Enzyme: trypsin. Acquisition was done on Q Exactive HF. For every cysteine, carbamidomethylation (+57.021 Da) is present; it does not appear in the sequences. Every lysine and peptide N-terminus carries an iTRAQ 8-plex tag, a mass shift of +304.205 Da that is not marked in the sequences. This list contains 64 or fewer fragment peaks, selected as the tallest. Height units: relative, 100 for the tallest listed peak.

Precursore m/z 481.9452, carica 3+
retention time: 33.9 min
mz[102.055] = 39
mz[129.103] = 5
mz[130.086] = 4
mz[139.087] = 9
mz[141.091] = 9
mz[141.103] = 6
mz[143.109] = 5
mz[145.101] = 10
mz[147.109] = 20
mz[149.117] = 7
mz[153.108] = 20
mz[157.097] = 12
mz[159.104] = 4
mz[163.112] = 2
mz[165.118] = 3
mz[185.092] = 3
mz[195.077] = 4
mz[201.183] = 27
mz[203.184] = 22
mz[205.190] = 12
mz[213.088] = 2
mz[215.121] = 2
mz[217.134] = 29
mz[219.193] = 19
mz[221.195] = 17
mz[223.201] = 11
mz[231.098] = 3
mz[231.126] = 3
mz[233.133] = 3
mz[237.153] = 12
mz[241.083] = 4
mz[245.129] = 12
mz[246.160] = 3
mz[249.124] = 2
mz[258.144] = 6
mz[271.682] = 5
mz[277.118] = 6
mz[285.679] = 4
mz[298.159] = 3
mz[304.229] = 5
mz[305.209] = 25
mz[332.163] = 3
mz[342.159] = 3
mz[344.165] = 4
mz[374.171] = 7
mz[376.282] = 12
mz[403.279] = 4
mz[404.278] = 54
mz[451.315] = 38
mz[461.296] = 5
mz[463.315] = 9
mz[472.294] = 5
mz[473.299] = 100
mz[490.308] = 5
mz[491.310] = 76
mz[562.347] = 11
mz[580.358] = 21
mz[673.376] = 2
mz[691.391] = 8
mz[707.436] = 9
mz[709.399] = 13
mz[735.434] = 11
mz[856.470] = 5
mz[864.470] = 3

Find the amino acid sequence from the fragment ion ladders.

Neutral precursor mass: 1442.814 Da, from m/z 481.9452 at charge 3+.

We read the y series from the C-terminus, starting from water plus a proton (19.018):
y1 451.315: +432.297 = K(+304.21)
y2 580.358: +129.043 = E
y3 709.399: +129.041 = E
y4 856.470: +147.071 = F
Delta mass, final y ion to intact peptide (MH+): 587.35 = a gap that fits P + W, after taking off the terminal +304.21 (order open)

b series read N-terminus first; origin at a proton (1.007):
b1 404.278: +403.271 = V with the terminal +304.21
b2 491.310: +87.032 = S
b4 735.434: +244.124 = a gap that fits F + P, or L/I + M (order open)
b5 864.470: +129.036 = E
From the end of the b ladder to the whole peptide (MH+, less water): 561.34 = a gap that fits E + K(+304.21) (order open)

From b 491.310, y 856.470 and the neutral mass: 97.05 = P

The matched peptide reads VSPFEEK and has a calculated mass of 1442.823 Da.

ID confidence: 99%
Annotated peaks:
m/z 451.315: y1
m/z 580.358: y2
m/z 709.399: y3
m/z 856.470: y4
m/z 404.278: b1
m/z 491.310: b2
m/z 735.434: b4
m/z 864.470: b5
m/z 562.347: y2-18
m/z 691.391: y3-18
m/z 473.299: b2-18
m/z 376.282: a1
m/z 463.315: a2
m/z 707.436: a4
m/z 157.097: SP-28 internal
m/z 185.092: SP internal
m/z 217.134: PF-28 internal
m/z 245.129: PF internal
m/z 249.124: FE-28 internal
m/z 277.118: FE internal
m/z 374.171: PFE internal
m/z 102.055: imm E
m/z 305.209: whole tag